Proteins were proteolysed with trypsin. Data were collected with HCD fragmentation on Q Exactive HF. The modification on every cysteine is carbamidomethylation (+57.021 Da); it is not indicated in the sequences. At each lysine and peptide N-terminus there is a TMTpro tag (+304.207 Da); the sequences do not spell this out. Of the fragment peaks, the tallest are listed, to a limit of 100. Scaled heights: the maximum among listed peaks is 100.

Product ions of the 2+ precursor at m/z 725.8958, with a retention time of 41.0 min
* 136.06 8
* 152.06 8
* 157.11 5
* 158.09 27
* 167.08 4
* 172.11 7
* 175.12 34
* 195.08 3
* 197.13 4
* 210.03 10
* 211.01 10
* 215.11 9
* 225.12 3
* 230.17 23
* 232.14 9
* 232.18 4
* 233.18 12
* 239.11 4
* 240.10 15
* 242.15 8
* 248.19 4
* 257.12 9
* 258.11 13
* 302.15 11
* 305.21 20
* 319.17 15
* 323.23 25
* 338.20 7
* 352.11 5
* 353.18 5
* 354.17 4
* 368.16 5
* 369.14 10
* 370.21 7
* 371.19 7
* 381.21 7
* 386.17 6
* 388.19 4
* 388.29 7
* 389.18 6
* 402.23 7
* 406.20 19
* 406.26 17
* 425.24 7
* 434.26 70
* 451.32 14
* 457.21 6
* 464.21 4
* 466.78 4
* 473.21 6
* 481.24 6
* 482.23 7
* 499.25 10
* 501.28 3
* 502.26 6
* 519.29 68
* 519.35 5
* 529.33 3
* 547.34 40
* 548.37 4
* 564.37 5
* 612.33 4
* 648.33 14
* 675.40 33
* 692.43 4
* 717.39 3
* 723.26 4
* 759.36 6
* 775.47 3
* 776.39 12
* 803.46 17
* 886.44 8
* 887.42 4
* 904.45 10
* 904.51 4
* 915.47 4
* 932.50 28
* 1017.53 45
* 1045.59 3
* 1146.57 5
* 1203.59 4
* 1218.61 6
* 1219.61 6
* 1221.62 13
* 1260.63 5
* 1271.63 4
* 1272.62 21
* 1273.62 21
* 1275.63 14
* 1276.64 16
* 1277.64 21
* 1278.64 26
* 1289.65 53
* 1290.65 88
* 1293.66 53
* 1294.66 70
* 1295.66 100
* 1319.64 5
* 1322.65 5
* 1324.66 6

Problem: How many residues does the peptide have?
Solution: The peptide has 10 residues.

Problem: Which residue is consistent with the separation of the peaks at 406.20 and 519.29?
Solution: The separation is 113.09, consistent with leucine or isoleucine (L/I) at residue mass 113.08.

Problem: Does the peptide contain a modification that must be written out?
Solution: No modification to report.

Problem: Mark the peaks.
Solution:
ion	m/z
y1 +R	175.12
y2 +G	232.14
y3 +S	319.17
y4 +S	406.20
y5 +L	519.29
y6 +E	648.33
y7 +Q	776.39
y8 +Q	904.45
y9 +I	1017.53
b1 +E	434.26
b2 +I	547.34
b3 +Q	675.40
b4 +Q	803.46
b5 +E	932.50
b6 +L	1045.59
y1-H2O	157.11
y1-NH3	158.09
y2-NH3	215.11
y3-NH3	302.15
y4-H2O	388.19
y4-NH3	389.18
y5-H2O	501.28
y5-NH3	502.26
y7-NH3	759.36
y8-H2O	886.44
y8-NH3	887.42
b2-H2O	529.33
b5-NH3	915.47
a1	406.26
a2	519.35
a4	775.47
a5	904.51
prec-NH3++	717.39
QEL-H2O internal	353.18
QQE-H2O internal	368.16
IQQ internal	370.21
QEL internal	371.19
QQE internal	386.17
IQQE internal	499.25
tag ion	305.21

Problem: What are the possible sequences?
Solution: EIQQELSSGR - almost certain, 99%